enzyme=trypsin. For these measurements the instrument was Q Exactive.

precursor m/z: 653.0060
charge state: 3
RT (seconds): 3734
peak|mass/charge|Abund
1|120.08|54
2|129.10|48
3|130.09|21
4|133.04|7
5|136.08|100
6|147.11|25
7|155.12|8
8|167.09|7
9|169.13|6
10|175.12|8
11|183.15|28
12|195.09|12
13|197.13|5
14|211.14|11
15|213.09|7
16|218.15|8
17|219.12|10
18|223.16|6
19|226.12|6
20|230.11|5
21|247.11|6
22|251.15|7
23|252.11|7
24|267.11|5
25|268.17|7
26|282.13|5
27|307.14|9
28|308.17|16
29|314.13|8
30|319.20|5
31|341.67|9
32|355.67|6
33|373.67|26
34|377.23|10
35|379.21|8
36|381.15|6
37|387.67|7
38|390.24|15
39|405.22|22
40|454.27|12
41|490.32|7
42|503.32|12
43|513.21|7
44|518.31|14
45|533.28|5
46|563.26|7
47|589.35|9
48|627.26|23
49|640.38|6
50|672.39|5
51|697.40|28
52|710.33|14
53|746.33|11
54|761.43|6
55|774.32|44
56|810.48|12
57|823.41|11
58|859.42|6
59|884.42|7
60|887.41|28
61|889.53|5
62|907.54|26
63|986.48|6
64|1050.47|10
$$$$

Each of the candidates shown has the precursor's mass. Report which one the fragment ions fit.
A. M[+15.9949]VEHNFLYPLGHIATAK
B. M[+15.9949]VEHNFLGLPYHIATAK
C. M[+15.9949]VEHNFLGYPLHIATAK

The peptide is M[+15.9949]VEHNFLYPLGHIATAK (A). Matched b and y ions: 18 for A, 13 for B and 14 for C.

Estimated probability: 99%
Identified fragments:
- immonium F, 120.08
- y_1-H2O, 129.10
- y_1-NH3, 130.09
- immonium Y, 136.08
- y_1, 147.11
- int(GH-CO), 167.09
- int(PL-CO), 183.15
- int(GH), 195.09
- int(PL), 211.14
- y_2, 218.15
- a_2, 219.12
- int(HI-CO), 223.16
- b_2, 247.11
- int(HI), 251.15
- int(HN), 252.11
- int(EH), 267.11
- int(PLG), 268.17
- int(LGH), 308.17
- b_5^2, 314.13
- y_3, 319.20
- int(GHIA), 379.21
- int(EHN), 381.15
- b_6^2, 387.67
- y_4, 390.24
- int(PLGH), 405.22
- y_9^2, 454.27
- y_5, 503.32
- b_4, 513.21
- int(PLGHI), 518.31
- b_5-CH4SO, 563.26
- int(PLGHIA), 589.35
- b_5, 627.26
- y_6, 640.38
- y_7, 697.40
- b_6-CH4SO, 710.33
- a_6, 746.33
- b_6, 774.32
- y_8, 810.48
- b_7-CH4SO, 823.41
- a_7, 859.42
- b_7, 887.41
- y_9-H2O, 889.53
- y_9, 907.54
- b_8-CH4SO, 986.48
- b_8, 1050.47